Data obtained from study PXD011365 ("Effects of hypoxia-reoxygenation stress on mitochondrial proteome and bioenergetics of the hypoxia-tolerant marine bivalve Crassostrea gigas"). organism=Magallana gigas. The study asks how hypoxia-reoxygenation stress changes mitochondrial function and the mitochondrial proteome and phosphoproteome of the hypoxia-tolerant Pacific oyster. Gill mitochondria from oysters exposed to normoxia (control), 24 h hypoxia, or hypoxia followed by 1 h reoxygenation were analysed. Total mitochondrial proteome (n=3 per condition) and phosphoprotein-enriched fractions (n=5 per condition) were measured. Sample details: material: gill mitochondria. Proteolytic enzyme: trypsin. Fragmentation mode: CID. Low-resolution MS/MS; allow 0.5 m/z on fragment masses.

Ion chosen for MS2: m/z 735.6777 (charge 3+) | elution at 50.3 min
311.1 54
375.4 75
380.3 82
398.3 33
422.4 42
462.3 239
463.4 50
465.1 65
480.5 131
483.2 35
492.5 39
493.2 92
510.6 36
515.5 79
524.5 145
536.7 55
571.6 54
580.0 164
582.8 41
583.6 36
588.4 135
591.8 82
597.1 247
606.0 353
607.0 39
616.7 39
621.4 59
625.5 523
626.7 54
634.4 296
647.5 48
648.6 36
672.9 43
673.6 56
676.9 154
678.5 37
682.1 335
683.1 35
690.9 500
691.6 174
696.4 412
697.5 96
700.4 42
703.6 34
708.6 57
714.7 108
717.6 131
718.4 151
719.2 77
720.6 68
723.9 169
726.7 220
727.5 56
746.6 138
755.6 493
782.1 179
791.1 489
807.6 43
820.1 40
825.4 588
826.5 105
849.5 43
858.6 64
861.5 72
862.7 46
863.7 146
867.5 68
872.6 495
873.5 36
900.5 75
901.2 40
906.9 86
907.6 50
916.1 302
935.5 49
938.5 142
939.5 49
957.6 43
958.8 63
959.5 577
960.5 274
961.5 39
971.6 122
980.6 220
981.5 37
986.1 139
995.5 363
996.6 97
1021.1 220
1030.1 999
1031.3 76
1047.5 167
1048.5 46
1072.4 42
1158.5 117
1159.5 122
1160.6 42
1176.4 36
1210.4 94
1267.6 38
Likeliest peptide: M(ox)SGNGRELGEYGLEAYSEVK [firm]
Modifications: oxidation on M1
Chemical formula: C93H145N25O35S
Monoisotopic mass: 2204.0056 Da
Precursor error: +2.6 ppm
Intensity explained: 61%
Backbone bonds with an ion: 13 of 19
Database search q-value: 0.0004
Ion assignments:
462.3 y4
463.4 y4 M+1
524.5 b10 2+
580.0 y10 2+
606.0 b11 2+
625.5 y5 or b12-H2O 2+
634.4 b12 2+
672.9 y12 2+
682.1 b13-H2O 2+
690.9 b13 2+
696.4 y6
697.5 y6 M+1
746.6 b14-H2O 2+
755.6 b14 2+
782.1 b15-H2O 2+
791.1 b15 2+
825.4 y7
826.5 y7 M+1
861.5 b8
862.7 b8 M+1
872.6 b16 2+
916.1 b17 2+
938.5 y8
939.5 y8 M+1
957.6 y17 2+
971.6 b18-H2O 2+
980.6 b18 2+
986.1 y18 2+
995.5 y9
996.6 y9 M+1
1030.1 b19 2+
1047.5 b10
1048.5 b10 M+1
1158.5 y10
1210.4 b11
1267.6 b12